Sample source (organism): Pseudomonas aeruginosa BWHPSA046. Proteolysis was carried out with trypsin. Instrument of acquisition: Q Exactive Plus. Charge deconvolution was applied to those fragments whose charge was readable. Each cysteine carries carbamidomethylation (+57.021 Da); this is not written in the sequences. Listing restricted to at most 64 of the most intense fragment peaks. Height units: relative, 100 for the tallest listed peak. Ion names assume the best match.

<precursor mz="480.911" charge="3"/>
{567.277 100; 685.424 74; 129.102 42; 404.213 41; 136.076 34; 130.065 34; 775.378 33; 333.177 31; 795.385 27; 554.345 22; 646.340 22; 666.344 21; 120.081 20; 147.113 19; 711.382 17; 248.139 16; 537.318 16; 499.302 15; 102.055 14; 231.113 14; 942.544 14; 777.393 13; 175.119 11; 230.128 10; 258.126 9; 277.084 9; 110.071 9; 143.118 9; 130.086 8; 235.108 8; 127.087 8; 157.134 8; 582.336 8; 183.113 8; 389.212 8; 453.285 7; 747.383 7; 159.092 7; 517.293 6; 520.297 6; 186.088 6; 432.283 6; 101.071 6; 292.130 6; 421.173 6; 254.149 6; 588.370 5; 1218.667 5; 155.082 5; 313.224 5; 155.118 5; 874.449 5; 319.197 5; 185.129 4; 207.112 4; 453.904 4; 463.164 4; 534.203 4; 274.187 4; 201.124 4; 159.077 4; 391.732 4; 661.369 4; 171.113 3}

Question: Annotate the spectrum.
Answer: y1 +K at 147.113, y3 +GE at 333.177, y4 +A at 404.213, y5 +Y at 567.277, y6 +V at 666.344, y7 +E at 795.385, b3 +KIA at 313.224, b4 +W at 499.302, b5 +M(ox) at 646.340, b6 +E at 775.378, b7 +V at 874.449, y1-H2O at 129.102, y1-NH3 at 130.086, b5-CH4SO at 582.336, b6-CH4SO at 711.382, a6 at 747.383, IA-CO internal at 157.134, IA internal at 185.129, YA-CO internal at 207.112, AW-CO internal at 230.128, YA internal at 235.108, AW internal at 258.126, M(ox)E internal at 277.084, YAG internal at 292.130, YAGE internal at 421.173, WM(ox)E internal at 463.164, AWM(ox)E internal at 534.203, imm. E at 102.055, imm. Y at 136.076, imm. W at 159.092

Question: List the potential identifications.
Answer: KIAWM(ox)EVYAGEK
P(correct): 99%